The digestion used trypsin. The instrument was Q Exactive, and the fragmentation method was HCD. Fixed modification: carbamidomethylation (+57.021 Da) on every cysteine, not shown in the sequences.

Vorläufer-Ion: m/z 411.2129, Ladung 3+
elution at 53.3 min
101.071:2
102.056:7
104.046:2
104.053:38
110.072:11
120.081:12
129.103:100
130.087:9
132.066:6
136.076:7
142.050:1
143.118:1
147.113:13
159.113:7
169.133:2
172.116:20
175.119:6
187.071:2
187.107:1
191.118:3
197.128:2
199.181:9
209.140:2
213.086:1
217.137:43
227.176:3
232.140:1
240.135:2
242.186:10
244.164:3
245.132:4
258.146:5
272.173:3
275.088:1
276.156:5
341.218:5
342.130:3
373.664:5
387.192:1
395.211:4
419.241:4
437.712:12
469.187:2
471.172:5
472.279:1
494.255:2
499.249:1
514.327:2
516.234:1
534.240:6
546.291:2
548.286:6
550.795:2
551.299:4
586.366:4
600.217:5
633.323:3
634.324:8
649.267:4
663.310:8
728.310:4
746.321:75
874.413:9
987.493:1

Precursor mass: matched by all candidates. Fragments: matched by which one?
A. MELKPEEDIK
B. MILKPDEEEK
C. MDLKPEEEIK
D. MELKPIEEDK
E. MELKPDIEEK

B. How many b and y ions match? 2 for A, 12 for B, 2 for C, 2 for D and 3 for E.

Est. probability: 99%
Peak assignments:
102.056	immonium E
104.053	immonium M
129.103	y1-H2O
130.087	y1-NH3
147.113	y1
199.181	internal IL-CO
213.086	internal PD
217.137	a2
227.176	internal IL
242.186	internal LK
245.132	b2
258.146	y2-H2O
276.156	y2
342.130	internal PDE
373.664	y6++
387.192	y3-H2O
437.712	y7++
471.172	internal PDEE
494.255	y8++
516.234	y4-H2O
534.240	y4
550.795	y9++
600.217	internal PDEEE
649.267	y5
728.310	y6-H2O
746.321	y6
874.413	y7
987.493	y8